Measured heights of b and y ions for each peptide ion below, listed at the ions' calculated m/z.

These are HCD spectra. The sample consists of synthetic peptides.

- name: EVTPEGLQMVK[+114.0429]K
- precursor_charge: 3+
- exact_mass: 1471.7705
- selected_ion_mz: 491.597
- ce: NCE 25
(147.113, 4) [y1]
(229.118, 7) [b2]
(310.183, 3) [y4²⁺]
(330.166, 3) [b3]
(374.213, 2) [y5²⁺]
(389.251, 11) [y2]
(430.755, 1) [y6²⁺]
(459.265, 2) [y7²⁺]
(488.319, 14) [y3]
(523.787, 2) [y8²⁺]
(572.313, 100) [y9²⁺]
(613.283, 9) [b6]
(619.360, 26) [y4]
(622.837, 34) [y10²⁺]
(726.367, 4) [b7]
(747.418, 11) [y5]
(854.425, 3) [b8]
(860.502, 1) [y6]
(917.524, 7) [y7]
(1046.566, 3) [y8]

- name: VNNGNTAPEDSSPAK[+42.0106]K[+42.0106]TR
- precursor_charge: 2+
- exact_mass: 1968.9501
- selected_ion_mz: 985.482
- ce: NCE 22
(175.119, 3) [y1]
(276.167, 6) [y2]
(446.272, 7) [y3]
(499.226, 4) [b5]
(600.274, 6) [b6]
(616.378, 2) [y4]
(650.331, 3) [y11²⁺]
(671.311, 19) [b7]
(784.468, 14) [y6]
(821.905, 3) [y15²⁺]
(871.500, 6) [y7]
(878.927, 10) [y16²⁺]
(897.406, 3) [b9]
(935.948, 1) [y17²⁺]
(958.532, 7) [y8]
(1012.433, 5) [b10]
(1073.559, 5) [y9]
(1099.465, 3) [b11]
(1186.497, 5) [b12]
(1202.601, 2) [y10]
(1299.654, 100) [y11]
(1370.691, 14) [y12]
(1471.739, 6) [y13]
(1524.693, 3) [b15]
(1694.798, 1) [b16]

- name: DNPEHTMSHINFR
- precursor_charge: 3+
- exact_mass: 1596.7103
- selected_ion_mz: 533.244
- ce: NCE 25
(175.119, 1) [y1]
(230.077, 20) [b2]
(343.690, 4) [y5²⁺]
(387.206, 2) [y6²⁺]
(436.230, 9) [y3]
(503.250, 9) [y8²⁺]
(525.209, 4) [b9²⁺]
(549.314, 9) [y4]
(571.780, 23) [y9²⁺]
(581.751, 1) [b10²⁺]
(636.301, 9) [y10²⁺]
(684.828, 100) [y11²⁺]
(686.373, 2) [y5]
(773.405, 2) [y6]
(904.446, 2) [y7]
(912.352, 2) [b8]
(1005.493, 3) [y8]

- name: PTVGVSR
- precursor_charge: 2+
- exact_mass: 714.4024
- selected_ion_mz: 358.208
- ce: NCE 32
(175.119, 85) [y1]
(199.108, 28) [b2]
(262.151, 6) [y2]
(361.219, 6) [y3]
(418.241, 79) [y4]
(517.309, 87) [y5]
(618.357, 100) [y6]

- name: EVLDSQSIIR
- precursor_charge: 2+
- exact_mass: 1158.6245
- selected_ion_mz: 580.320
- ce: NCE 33
(175.119, 15) [y1]
(229.118, 49) [b2]
(288.203, 12) [y2]
(342.202, 1) [b3]
(352.208, 1) [y6²⁺]
(401.287, 8) [y3]
(466.264, 2) [y8²⁺]
(488.319, 32) [y4]
(616.378, 20) [y5]
(703.410, 75) [y6]
(818.437, 100) [y7]
(931.521, 93) [y8]
(1030.589, 2) [y9]

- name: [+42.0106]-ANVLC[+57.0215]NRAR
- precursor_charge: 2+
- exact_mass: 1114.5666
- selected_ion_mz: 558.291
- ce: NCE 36
(175.119, 45) [y1]
(228.098, 100) [b2]
(246.156, 14) [y2]
(258.654, 2) [y4²⁺]
(327.166, 62) [b3]
(338.669, 4) [y5²⁺]
(395.211, 13) [y6²⁺]
(402.257, 2) [y3]
(440.250, 9) [b4]
(444.745, 15) [y7²⁺]
(501.767, 16) [y8²⁺]
(516.300, 6) [y4]
(600.281, 1) [b5]
(676.331, 14) [y5]
(789.415, 13) [y6]
(870.425, 11) [b7]
(888.483, 5) [y7]
(941.462, 8) [b8]